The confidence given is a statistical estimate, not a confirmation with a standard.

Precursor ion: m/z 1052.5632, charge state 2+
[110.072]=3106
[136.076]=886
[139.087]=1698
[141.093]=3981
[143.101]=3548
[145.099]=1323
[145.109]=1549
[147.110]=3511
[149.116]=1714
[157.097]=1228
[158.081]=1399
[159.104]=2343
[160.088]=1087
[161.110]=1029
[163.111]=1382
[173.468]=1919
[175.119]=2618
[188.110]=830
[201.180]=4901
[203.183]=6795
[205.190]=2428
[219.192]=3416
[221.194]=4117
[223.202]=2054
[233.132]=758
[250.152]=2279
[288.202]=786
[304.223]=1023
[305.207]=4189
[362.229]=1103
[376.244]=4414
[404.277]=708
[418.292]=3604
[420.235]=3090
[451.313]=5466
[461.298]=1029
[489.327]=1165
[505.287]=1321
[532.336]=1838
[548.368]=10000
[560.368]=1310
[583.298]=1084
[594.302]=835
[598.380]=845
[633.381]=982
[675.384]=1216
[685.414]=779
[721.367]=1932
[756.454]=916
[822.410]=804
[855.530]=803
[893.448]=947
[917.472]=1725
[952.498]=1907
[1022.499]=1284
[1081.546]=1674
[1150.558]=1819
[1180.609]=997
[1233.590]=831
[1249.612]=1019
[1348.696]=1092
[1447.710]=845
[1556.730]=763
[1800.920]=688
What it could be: {"[iTRAQ8plex]-LNTFGDEVFNDPK[iTRAQ8plex]": 0.99}
Elemental formula: C81[13C]14H146N22[15N]2O29
Precursor error: +1.0 ppm
Bond coverage: 8 of 12
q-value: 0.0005
Neutral mass: 2103.112 Da
Order taken from the database: F4-D6, F9-D11
Peak labels: 451.31: y1, 548.37: y2, 418.29: b1, 532.34: b2, 633.38: b3, 952.50: b6, 1081.55: b7, 1180.61: b8, 1556.73: b11, 1249.61: y8-H2O

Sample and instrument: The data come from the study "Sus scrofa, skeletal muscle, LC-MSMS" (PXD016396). Derived from Sus scrofa domesticus. Sample conditions: run type: fraction series; strain: Duroc x Landrace x Large White crossbred; material: longissimus dorsi skeletal muscle; multiplexed diets: control (1.31% lysine), lysine deficiency (0.83% lysine), lysine rescue, pooled reference; fraction: 10. Proteolysis was carried out with trypsin. The instrument was Orbitrap Fusion, and the fragmentation method was HCD.